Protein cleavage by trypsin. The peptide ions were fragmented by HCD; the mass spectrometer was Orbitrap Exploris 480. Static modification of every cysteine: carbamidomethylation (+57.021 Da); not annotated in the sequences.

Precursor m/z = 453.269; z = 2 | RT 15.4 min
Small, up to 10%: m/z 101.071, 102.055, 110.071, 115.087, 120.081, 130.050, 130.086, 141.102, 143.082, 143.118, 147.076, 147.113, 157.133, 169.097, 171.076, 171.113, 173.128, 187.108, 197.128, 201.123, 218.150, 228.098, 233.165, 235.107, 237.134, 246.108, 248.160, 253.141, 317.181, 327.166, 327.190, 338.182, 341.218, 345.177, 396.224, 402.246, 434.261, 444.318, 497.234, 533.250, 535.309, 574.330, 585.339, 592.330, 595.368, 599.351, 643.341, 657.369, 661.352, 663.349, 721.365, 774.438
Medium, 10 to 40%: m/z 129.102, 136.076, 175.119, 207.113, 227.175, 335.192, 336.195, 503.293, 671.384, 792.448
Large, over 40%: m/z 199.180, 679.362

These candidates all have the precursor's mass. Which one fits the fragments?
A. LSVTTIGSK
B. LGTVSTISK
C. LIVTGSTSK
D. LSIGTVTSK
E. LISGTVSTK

The answer is E, LISGTVSTK. b and y ions with a match: 3 for A, 4 for B, 5 for C, 7 for D and 9 for E.

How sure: 0.99
Fragment ions: 147.113: y1, 248.160: y2, 335.192: y3, 434.261: y4, 535.309: y5, 592.330: y6, 679.362: y7, 792.448: y8, 227.175: b2, 129.102: y1-H2O, 130.086: y1-NH3, 317.181: y3-H2O, 661.352: y7-H2O, 774.438: y8-H2O, 199.180: a2, 169.097: int VS-H2O, 173.128: int IS-CO, 187.108: int VS, 201.123: int IS, 228.098: int SGT-H2O, 246.108: int SGT, 345.177: int SGTV